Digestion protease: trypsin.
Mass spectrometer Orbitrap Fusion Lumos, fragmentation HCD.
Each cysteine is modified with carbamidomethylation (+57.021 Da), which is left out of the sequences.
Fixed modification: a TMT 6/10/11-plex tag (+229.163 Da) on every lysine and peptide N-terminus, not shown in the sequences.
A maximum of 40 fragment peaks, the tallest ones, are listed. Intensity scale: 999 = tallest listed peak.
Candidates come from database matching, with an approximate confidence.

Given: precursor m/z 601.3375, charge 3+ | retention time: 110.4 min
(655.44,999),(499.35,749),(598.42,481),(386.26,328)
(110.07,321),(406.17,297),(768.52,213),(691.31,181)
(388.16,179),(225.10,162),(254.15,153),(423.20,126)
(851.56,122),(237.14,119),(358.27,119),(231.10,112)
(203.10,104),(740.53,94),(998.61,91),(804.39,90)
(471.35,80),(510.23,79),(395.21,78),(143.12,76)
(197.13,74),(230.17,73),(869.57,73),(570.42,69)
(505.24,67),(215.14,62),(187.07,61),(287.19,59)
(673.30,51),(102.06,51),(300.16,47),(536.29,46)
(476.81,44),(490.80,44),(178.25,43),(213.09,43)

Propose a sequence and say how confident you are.
GVLVGLTEIGEVHSY
Assignment confidence: almost certain

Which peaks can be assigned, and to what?
ion	m/z
b5	655.44
b3	499.35
b4	598.42
b2	386.26
immonium H	110.07
y3	406.17
b6	768.52
y6	691.31
y3-H2O	388.16
internal HS	225.10
internal GEVH	423.20
b7-H2O	851.56
internal VH	237.14
a2	358.27
internal TE	231.10
internal TE-CO	203.10
a6	740.53
b8	998.61
y7	804.39
a3	471.35
internal LT-H2O	197.13
tag ion	230.17
b7	869.57
a4	570.42
y4	505.24
internal LT	215.14
internal GE	187.07
b1	287.19
y6-H2O	673.30
immonium E	102.06
internal EIG	300.16
internal TE-H2O	213.09

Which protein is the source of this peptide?
Citrate synthase (Dhaf_0903, B8FY79), residues 48 to 62.

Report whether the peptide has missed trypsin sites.
No missed cleavages.